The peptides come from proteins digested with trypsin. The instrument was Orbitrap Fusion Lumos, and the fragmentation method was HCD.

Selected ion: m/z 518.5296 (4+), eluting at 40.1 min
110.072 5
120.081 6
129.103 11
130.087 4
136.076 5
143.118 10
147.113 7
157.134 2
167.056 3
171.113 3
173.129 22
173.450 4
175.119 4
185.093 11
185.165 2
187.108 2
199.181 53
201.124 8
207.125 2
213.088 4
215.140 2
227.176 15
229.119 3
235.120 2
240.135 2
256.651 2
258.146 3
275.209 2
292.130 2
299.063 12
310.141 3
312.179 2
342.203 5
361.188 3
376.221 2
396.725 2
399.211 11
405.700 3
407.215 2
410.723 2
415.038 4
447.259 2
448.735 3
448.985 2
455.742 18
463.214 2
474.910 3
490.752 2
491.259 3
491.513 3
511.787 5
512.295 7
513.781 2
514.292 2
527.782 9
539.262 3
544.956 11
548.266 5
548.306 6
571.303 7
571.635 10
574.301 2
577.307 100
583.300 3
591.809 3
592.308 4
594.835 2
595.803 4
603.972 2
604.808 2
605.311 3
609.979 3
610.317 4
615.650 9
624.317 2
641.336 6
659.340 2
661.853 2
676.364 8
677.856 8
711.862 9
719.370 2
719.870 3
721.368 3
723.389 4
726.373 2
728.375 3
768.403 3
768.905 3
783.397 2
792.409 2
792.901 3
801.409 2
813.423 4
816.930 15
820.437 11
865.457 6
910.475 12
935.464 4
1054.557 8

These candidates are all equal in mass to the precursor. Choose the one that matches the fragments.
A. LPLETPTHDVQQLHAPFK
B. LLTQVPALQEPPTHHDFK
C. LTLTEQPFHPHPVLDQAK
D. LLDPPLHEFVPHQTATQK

Option: D; peptide: LLDPPLHEFVPHQTATQK. b and y ion matches: 3 for A, 3 for B, 3 for C and 19 for D.

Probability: 0.99
What each peak is: 110.07 imm H, 120.08 imm F, 129.10 y1-H2O, 130.09 y1-NH3, 147.11 y1, 185.09 internal DP-CO, 199.18 a2, 201.12 internal LD-CO, 207.13 internal PH-CO, 213.09 internal DP, 227.18 b2, 229.12 internal LD, 235.12 internal PH, 258.15 y2-NH3, 310.14 internal DPP, 342.20 b3, 376.22 y3, 407.22 y7^2+, 447.26 y4, 455.74 y8^2+, 474.91 y12^3+, 544.96 y14^3+, 548.31 y5, 574.30 internal PPLHE, 577.31 y15^3+, 615.65 y16^3+, 624.32 internal PLHEF, 659.34 y6-NH3, 676.36 y6, 711.86 y12^2+, 721.37 internal PPLHEF, 723.39 internal PLHEFV, 768.40 y13^2+, 768.91 y13^2+ M+1, 813.42 y7, 816.93 y14^2+, 865.46 y15^2+, 910.48 y8